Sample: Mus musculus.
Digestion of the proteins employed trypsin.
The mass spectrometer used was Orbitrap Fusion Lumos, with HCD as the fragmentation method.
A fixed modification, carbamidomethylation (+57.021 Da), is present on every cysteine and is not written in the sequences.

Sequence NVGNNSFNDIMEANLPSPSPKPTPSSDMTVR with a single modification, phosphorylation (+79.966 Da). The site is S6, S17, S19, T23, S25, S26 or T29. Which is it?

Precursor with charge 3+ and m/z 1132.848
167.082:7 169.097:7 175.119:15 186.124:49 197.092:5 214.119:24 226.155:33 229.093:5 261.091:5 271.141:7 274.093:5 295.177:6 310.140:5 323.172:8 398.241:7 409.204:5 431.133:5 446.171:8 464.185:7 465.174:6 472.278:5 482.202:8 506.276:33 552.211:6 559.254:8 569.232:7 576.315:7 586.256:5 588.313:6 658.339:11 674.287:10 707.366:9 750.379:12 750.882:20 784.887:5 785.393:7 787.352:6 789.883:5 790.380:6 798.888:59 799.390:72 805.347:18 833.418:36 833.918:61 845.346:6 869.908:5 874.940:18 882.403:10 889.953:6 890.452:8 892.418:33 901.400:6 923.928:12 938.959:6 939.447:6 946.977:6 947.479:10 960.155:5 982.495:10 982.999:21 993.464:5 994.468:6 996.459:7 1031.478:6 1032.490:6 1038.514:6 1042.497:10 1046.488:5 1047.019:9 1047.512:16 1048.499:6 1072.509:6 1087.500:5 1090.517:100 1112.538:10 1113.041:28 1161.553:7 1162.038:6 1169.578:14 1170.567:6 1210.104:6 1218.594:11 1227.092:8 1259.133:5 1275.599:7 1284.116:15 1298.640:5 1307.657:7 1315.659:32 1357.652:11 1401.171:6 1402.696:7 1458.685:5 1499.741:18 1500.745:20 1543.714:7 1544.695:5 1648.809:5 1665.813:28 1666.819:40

So it is S17: NVGNNSFNDIMEANLPS(+79.97)PSPKPTPSSDMTVR. Take y14++ at 750.379, y13 at 1402.696 and y14 at 1499.741: this evidence fits S17 and not S19. ion(s): y10 at 1090.517, y12 at 1315.659 and y14 at 1499.741 | fits: S17 | does not fit: T23. The signal assigned to y8 at 892.418, y10 at 1090.517 and y12 at 1315.659 is compatible with S17 and not with S25.

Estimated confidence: firm, 99%
What each peak is: y1 (175.119), a2 (186.124), b2-NH3 (197.092), b2 (214.119), internal PK (226.155), internal NN (229.093), internal ME (261.091), b3 (271.141), internal MEAN (446.171), b5-NH3 (482.202), y4 (506.276), b6-NH3 (569.232), b6 (586.256), y12++ (658.339), internal PS(+79.97)PSPK (674.287), y14++ (750.379), y14++ isotope (750.882), y15-H3PO4++ (784.887), y15-H3PO4++ isotope (785.393), y16-H3PO4++ (833.418), y16-H3PO4++ isotope (833.918), y16++ (882.403), y17-H3PO4++ (889.953), y17-H3PO4++ isotope (890.452), y8 (892.418), y17++ (938.959), y18-H3PO4++ (946.977), y18-H3PO4++ isotope (947.479), y19-H3PO4++ (982.495), y19-H3PO4++ isotope (982.999), y9 (993.464), y19++ (1031.478), y20-H3PO4++ (1047.019), y20-H3PO4++ isotope (1047.512), y10-H2O (1072.509), y20-NH3++ (1087.500), y10 (1090.517), y21-H3PO4++ (1112.538), y11 (1218.594), y23++ (1275.599), y12-NH3 (1298.640), y12 (1315.659), y13 (1402.696), y14 (1499.741), y14 isotope (1500.745), y16-H3PO4 (1665.813), y16-H3PO4 isotope (1666.819)